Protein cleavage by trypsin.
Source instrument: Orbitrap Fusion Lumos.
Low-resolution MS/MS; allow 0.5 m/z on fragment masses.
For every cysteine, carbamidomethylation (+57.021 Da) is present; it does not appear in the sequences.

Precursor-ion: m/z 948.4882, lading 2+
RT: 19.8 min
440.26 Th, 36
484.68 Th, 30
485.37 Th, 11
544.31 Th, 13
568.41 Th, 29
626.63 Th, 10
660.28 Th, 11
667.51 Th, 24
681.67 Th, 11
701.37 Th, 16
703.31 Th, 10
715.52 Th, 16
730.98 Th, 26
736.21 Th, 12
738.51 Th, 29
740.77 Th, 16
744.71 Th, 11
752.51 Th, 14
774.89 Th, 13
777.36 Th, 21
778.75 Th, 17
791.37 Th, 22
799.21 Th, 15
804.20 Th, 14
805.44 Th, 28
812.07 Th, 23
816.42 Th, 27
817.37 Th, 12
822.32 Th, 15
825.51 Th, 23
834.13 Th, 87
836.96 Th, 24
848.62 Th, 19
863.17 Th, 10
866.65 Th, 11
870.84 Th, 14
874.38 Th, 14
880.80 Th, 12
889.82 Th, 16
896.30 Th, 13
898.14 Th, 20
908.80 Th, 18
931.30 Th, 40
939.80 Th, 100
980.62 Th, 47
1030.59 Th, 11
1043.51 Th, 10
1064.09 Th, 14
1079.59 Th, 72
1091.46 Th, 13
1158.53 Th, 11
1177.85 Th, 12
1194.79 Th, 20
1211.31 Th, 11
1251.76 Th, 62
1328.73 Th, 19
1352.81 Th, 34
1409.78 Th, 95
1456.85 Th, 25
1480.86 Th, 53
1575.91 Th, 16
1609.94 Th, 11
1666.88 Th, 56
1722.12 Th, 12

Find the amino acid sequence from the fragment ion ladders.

Precursor: m/z 948.4882; charge: 2+; neutral mass: 1894.962 Da.

The y-ion series, read from the C-terminus, with a start of 19.018 (water plus a proton):
y(n) 440.26: +421.24 = unidentified residues
y(n) 568.41: +128.15 = K/Q
y(n) 667.51: +99.10 = V
y(n) 738.51: +71.00 = A
y(n) 866.65: +128.14 = K/Q
y(n) 980.62: +113.97 = N
y(n) 1079.59: +98.97 = V
y(n) 1194.79: +115.20 = D
y(n) 1251.76: +56.97 = G
y(n) 1352.81: +101.05 = T
y(n) 1409.78: +56.97 = G
y(n) 1480.86: +71.08 = A
y(n) 1609.94: +129.08 = E
y(n) 1666.88: +56.94 = G
From the end of the y ladder to the whole peptide (MH+): 229.09 = perhaps D + N, or K/Q + T (order unknown)

Beginning at a proton (1.007), read the b ions from the N-terminus:
b(n) 544.31: +543.30 = unidentified residues
b(n) 1030.59: +486.28 = unidentified residues
b(n) 1158.53: +127.94 = K/Q
b(n) 1328.73: +170.20 = perhaps A + V, or G + L/I (order unknown)
b(n) 1456.85: +128.12 = K/Q
What is left from the last b ion to MH+ less water: 421.11 = unidentified residues

Result: (229.09 Da)GEAGTGDVN(K/Q)AV(K/Q)(421.24 Da), incomplete where a mass is shown.

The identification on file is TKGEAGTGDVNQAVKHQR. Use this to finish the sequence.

TK weighs 229.143, for the gap of 229.09.
HQR weighs 421.219, for the gap of 421.24.
Calculated mass 1894.961 Da; observed 1894.962 Da.

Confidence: 0.99
Labelled peaks: 440.26 is y3 | 544.31 is b6 | 568.41 is y4 | 626.63 is y11++ | 667.51 is y5 | 738.51 is y6 | 805.44 is y15++ | 834.13 is y16++ | 848.62 is y7-H2O | 866.65 is y7 | 898.14 is y17++ | 939.80 is p-H2O++ | 980.62 is y8 | 1030.59 is b11 | 1079.59 is y9 | 1158.53 is b12 | 1194.79 is y10 | 1251.76 is y11 | 1328.73 is b14 | 1352.81 is y12 | 1409.78 is y13 | 1456.85 is b15 | 1480.86 is y14 | 1575.91 is b16-H2O | 1609.94 is y15 | 1666.88 is y16